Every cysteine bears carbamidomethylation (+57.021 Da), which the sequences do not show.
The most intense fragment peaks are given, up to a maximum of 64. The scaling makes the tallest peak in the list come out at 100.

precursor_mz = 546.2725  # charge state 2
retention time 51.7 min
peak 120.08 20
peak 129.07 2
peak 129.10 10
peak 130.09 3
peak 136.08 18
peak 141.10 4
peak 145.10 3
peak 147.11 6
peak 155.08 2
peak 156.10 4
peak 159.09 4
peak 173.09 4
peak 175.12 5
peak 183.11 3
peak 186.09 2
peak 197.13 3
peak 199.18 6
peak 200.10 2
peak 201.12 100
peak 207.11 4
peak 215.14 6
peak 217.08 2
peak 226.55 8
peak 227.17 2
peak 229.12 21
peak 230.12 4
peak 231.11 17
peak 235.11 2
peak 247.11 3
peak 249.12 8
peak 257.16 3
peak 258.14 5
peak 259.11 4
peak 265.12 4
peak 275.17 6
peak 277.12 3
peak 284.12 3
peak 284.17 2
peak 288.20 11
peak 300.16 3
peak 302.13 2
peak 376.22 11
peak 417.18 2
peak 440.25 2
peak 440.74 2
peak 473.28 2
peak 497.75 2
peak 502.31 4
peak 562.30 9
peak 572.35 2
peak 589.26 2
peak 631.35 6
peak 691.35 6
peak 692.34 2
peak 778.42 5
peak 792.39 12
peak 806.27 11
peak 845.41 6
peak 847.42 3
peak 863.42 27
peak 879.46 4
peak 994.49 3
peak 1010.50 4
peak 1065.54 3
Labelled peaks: 147.11 = y1, 275.17 = y2, 376.22 = y3, 562.30 = y4, 691.35 = y5, 792.39 = y6, 863.42 = y7, 229.12 = b2, 300.16 = b3, 129.10 = y1-H2O, 130.09 = y1-NH3, 257.16 = y2-H2O, 258.14 = y2-NH3, 845.41 = y7-H2O, 201.12 = a2, 145.10 = int AT-CO, 155.08 = int AT-H2O, 173.09 = int AT, 284.12 = int ATE-H2O, 302.13 = int ATE, 417.18 = int TEW, 159.09 = W immonium
Best hit: DIATEWTQK
Confidence: 99%
Modified residues: none
Mass error: +0.9 ppm
Matched intensity: 54%
Cleavages seen: 7 of 8
Organism: Fervidobacterium pennivorans
Observed mass: 1090.530 Da

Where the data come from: The sample material stems from Fervidobacterium pennivorans DSM 9078. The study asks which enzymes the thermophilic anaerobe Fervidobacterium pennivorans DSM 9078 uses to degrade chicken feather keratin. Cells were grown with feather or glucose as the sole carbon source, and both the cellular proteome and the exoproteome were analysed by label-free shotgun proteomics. Conditions of this sample: strain: DSM 9078; genome: CP003260. The peptides result from digestion with trypsin. Instrument: Orbitrap Exploris 480.